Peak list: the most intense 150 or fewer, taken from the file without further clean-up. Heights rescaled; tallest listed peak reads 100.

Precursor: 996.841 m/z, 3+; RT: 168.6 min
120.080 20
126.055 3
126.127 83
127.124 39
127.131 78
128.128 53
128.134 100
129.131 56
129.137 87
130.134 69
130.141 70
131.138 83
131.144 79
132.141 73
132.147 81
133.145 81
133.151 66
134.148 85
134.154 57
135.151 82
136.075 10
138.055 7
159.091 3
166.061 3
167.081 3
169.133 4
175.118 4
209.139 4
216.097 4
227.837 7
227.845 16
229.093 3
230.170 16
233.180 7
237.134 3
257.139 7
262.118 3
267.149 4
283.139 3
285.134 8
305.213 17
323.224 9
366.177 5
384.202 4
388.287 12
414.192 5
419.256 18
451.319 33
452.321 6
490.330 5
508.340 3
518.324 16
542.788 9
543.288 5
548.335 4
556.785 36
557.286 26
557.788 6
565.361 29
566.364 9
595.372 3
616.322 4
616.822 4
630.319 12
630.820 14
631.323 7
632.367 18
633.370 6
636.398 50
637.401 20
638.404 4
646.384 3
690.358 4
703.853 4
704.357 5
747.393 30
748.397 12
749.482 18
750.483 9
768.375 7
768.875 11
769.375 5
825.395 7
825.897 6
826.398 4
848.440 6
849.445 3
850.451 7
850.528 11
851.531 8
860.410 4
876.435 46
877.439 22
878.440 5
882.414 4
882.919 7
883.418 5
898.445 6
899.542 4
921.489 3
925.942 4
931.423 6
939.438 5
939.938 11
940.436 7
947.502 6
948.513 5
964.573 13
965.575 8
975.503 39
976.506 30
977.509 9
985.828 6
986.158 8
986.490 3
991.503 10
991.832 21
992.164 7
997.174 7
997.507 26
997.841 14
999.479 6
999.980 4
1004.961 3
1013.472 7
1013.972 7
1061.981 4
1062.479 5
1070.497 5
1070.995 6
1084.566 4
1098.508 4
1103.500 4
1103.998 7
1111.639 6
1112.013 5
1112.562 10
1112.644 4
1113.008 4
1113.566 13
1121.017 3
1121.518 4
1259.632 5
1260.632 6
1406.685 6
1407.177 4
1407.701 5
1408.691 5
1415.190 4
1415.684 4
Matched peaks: y1 +K[TMTpro] 451.319 | y2 +N 565.361 | y3 +A 636.398 | y4 +I 749.482 | y5 +T 850.528 | y6 +N 964.573 | y7 +F 1111.639 | b1 +[TMTpro]-N 419.256 | b2 +V 518.324 | b3 +N 632.367 | b4 +N[Deamidated] 747.393 | b5 +E 876.435 | b6 +V 975.503 | b7 +H 1112.562 | b7++ 556.785 | b8 +F 1259.632 | b8++ 630.319 | b9++ +F 703.853 | b10++ +E 768.375 | b11++ +N 825.395 | b12++ +N 882.414 | b13++ +N 939.438 | y2-NH3 548.335 | b16-NH3++ 1112.013 | a2 490.330 | a5 848.440 | a7 1084.566 | VH-CO internal 209.139 | NT internal 216.097 | NN internal 229.093 | VH internal 237.134 | HF-CO internal 257.139 | NF internal 262.118 | HF internal 285.134 | EVH internal 366.177 | VHF internal 384.202 | F immonium 120.080 | whole tag 305.213 | reporter 126.127 | reporter 127.124 | reporter 127.131 | reporter 128.128 | reporter 128.134 | reporter 129.131 | reporter 129.137 | reporter 130.134 | reporter 130.141 | reporter 131.138 | reporter 131.144 | reporter 132.141 | reporter 132.147 | reporter 133.145 | reporter 133.151 | reporter 134.148 | reporter 134.154 | reporter 135.151 | y1 isotope 452.321 | b7++ isotope 557.286 | b7++ 2nd isotope 557.788 | y2 isotope 566.364 | b8++ isotope 630.820 | b8++ 2nd isotope 631.323 | b3 isotope 633.370 | y3 isotope 637.401 | y3 2nd isotope 638.404 | b9++ isotope 704.357 | b4 isotope 748.397 | y4 isotope 750.483 | b10++ isotope 768.875 | b10++ 2nd isotope 769.375 | b11++ isotope 825.897 | b11++ 2nd isotope 826.398 | a5 isotope 849.445 | y5 isotope 851.531 | b5 isotope 877.439 | b5 2nd isotope 878.440 | b12++ isotope 882.919 | b12++ 2nd isotope 883.418 | b13++ isotope 939.938 | b13++ 2nd isotope 940.436 | y6 isotope 965.575 | b6 isotope 976.506 | b6 2nd isotope 977.509 | y7 isotope 1112.644 | b7 isotope 1113.566 | b8 isotope 1260.632
Likeliest peptide: [TMTpro]-NVNN[Deamidated]EVHFFENNNFNTIANK[TMTpro]
How sure: 95%
Theoretical neutral mass: 2987.5023 Da | Bond coverage: 19 of 19 | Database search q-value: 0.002 | Protein match: Eukaryotic translation initiation factor 2A (EIF2A, Q9BY44) | Species: Homo sapiens | Measured neutral mass: 2987.501 Da

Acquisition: Taxonomy: Homo sapiens. Recorded for this sample: method: TMTpro 18-plex, Orbitrap HCD MS2. The digesting enzyme was trypsin. Fragmentation method: HCD.